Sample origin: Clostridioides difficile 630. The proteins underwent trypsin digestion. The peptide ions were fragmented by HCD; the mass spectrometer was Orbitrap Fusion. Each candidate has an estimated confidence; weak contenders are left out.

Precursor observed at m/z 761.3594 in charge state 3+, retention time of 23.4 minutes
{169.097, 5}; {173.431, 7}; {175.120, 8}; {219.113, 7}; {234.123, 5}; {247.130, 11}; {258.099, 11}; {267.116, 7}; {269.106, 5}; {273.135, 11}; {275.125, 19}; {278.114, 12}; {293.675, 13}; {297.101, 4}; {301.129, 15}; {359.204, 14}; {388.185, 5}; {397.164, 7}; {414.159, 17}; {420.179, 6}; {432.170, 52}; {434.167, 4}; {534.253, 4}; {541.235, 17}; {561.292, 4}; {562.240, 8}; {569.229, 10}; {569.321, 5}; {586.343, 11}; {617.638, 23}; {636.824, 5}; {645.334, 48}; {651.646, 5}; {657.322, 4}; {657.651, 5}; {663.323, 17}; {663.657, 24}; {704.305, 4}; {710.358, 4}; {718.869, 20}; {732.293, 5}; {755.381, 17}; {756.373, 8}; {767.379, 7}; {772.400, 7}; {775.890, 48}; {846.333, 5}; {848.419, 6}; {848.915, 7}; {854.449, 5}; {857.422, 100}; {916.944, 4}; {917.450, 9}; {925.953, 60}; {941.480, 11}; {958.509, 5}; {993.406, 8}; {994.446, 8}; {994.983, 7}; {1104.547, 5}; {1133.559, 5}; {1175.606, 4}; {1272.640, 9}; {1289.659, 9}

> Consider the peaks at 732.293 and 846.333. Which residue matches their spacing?
gap=114.040; residue=asparagine (N); residue mass=114.043

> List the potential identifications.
{"YMHHYNFPAYSVGEARPSR": "99%"}

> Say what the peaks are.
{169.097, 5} PA internal; {173.431, 7} unknown; {175.120, 8} y1; {219.113, 7} unknown; {234.123, 5} unknown; {247.130, 11} HH-CO internal; {258.099, 11} unknown; {267.116, 7} a2; {269.106, 5} MH internal; {273.135, 11} HY-CO internal; {275.125, 19} HH internal; {278.114, 12} YN internal; {293.675, 13} y5++; {297.101, 4} unknown; {301.129, 15} HY internal; {359.204, 14} y3; {388.185, 5} unknown; {397.164, 7} unknown; {414.159, 17} b3-H2O; {420.179, 6} unknown; {432.170, 52} b3; {434.167, 4} unknown; {534.253, 4} unknown; {541.235, 17} a4; {561.292, 4} y10++; {562.240, 8} HYNF internal; {569.229, 10} b4; {569.321, 5} y5-NH3; {586.343, 11} y5; {617.638, 23} y16+++; {636.824, 5} y12-NH3++; {645.334, 48} y12++; {651.646, 5} unknown; {657.322, 4} unknown; {657.651, 5} unknown; {663.323, 17} y17+++; {663.657, 24} y17+++ isotope; {704.305, 4} unknown; {710.358, 4} y13-NH3++; {718.869, 20} y13++; {732.293, 5} b5; {755.381, 17} y7-NH3; {756.373, 8} unknown; {767.379, 7} y14-NH3++; {772.400, 7} y7; {775.890, 48} y14++; {846.333, 5} b6; {848.419, 6} y15-H2O++; {848.915, 7} y15-NH3++; {854.449, 5} y8-NH3; {857.422, 100} y15++; {916.944, 4} y16-H2O++; {917.450, 9} unknown; {925.953, 60} y16++; {941.480, 11} y9-NH3; {958.509, 5} y9; {993.406, 8} b7; {994.446, 8} unknown; {994.983, 7} unknown; {1104.547, 5} y10-NH3; {1133.559, 5} unknown; {1175.606, 4} unknown; {1272.640, 9} y12-NH3; {1289.659, 9} y12